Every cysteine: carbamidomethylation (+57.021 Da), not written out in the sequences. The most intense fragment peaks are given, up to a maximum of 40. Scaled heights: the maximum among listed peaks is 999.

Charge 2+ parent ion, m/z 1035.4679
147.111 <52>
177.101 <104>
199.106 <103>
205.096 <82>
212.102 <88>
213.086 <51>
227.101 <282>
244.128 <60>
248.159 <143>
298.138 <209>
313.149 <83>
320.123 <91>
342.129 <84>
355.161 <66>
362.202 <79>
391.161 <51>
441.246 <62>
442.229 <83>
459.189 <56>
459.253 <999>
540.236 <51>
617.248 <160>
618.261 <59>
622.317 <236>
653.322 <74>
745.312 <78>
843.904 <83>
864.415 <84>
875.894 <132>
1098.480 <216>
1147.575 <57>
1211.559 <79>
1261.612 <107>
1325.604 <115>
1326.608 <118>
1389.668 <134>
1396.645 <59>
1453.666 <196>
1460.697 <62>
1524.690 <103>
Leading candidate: GFDPEAGANLSM(ox)NQYPNTK
Reliability: secure, 99%
Lower-ranked matches: none in contention
Modified residues: oxidation on M12 | Error: +2.5 ppm | Matched intensity: 93% | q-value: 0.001 | Measured neutral mass: 2068.921 Da | Order taken from the database: G1-F2, P4-E5, S11-M12, N13-Q14
Fragment assignments: y1 147.111, a2 177.101, internal PE-CO 199.106, b2 205.096, internal PN 212.102, internal DP 213.086, internal PE 227.101, y2 248.159, internal PEA 298.138, internal PNT 313.149, b3 320.123, internal DPE 342.129, internal PEAG 355.161, y3 362.202, y4-H2O 441.246, y4-NH3 442.229, y4 459.253, internal PEAGAN 540.236, b6 617.248, y5 622.317, b8 745.312, y16-CH4SO(2+) 843.904, y7 864.415, y16(2+) 875.894, y9 1098.480, y10 1211.559, y11-CH4SO 1261.612, y11 1325.604, y11 isotope 1326.608, y13-CH4SO 1389.668, y12 1396.645, y13 1453.666, y14-CH4SO 1460.697, y14 1524.690

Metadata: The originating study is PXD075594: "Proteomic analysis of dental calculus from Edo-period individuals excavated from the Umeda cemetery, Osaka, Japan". Experimental condition: organism: Homo sapiens; material: dental calculus (archaeological). Proteins were cut into peptides with trypsin. Instrument = Q Exactive Plus; fragmentation = HCD.